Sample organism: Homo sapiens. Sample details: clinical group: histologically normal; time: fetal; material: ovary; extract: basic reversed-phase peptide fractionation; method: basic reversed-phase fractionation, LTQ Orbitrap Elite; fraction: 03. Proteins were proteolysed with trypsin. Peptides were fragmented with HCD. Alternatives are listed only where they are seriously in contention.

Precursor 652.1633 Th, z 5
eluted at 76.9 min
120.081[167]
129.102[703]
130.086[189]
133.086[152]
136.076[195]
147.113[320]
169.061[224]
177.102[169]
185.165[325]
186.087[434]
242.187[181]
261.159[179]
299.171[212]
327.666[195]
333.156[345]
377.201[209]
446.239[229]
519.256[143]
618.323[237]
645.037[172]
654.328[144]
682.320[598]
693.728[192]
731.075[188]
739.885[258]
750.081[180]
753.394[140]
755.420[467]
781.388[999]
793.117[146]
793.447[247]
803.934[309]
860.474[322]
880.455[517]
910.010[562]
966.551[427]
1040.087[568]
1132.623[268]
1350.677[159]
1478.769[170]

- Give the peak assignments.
  F immonium 120.081
y1-H2O 129.102
y1-NH3 130.086
Y immonium 136.076
y1 147.113
a2 177.102
int(GQ) 186.087
y2-H2O 242.187
int(FL) 261.159
int(LGQ) 299.171
int(GQF) 333.156
int(LGQF) 446.239
b5 519.256
y9^2 618.323
a6 654.328
b6 682.320
y16^3 693.728
y11^2 739.885
a7 753.394
y18^3 755.420
b7 781.388
y19^3 793.117
y19^3+i 793.447
y12^2 803.934
y13^2 860.474
b8 880.455
y14^2 910.010
y15^2 966.551
y16^2 1040.087
y18^2 1132.623
y10 1350.677
y11 1478.769

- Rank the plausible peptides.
  GFDKAYVVLGQFLVLKKDEDLFREWLK (confidence 0.99)